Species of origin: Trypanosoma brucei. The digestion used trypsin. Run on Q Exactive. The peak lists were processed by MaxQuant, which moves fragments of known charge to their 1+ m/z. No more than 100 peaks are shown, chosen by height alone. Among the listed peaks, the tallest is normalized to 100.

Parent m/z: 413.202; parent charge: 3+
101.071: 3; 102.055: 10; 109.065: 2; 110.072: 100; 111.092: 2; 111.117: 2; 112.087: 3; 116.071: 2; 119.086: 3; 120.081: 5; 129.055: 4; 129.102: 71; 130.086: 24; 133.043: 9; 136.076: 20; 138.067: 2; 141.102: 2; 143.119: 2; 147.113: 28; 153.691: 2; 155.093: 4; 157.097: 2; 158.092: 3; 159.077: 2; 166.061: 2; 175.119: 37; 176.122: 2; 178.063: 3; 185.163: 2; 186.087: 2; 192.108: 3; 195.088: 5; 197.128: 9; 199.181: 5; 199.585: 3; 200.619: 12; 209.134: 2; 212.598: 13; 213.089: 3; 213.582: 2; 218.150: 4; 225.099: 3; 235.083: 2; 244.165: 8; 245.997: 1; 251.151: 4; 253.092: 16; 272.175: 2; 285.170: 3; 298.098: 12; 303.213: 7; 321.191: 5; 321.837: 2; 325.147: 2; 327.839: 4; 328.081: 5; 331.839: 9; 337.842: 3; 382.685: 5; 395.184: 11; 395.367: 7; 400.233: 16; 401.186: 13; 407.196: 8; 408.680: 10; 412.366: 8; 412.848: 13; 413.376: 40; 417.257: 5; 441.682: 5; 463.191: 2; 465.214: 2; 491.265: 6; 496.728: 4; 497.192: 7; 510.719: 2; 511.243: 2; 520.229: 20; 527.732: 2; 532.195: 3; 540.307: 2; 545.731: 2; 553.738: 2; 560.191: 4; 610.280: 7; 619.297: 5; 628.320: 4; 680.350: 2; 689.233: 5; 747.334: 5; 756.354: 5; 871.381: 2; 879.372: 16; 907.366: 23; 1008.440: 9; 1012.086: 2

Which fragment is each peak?
147.11 (y1) | 218.15 (y2) | 491.27 (y4) | 628.32 (y5) | 298.10 (b2) | 213.58 (b3(2+)) | 497.19 (b4) | 610.28 (b5) | 747.33 (b6) | 907.37 (b7) | 129.10 (y1-18) | 130.09 (y1-17) | 879.37 (a7) | 407.20 (precursor-18(3+)) | 619.30 (precursor(2+)) | 101.07 (imm Q) | 110.07 (imm H) | 133.04 (imm C(cam))

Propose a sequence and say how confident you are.
HC[+57.0215]QALHC[+57.0215]IAK
Estimated probability: 0.99

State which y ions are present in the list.
y1, y2, y4 and y5.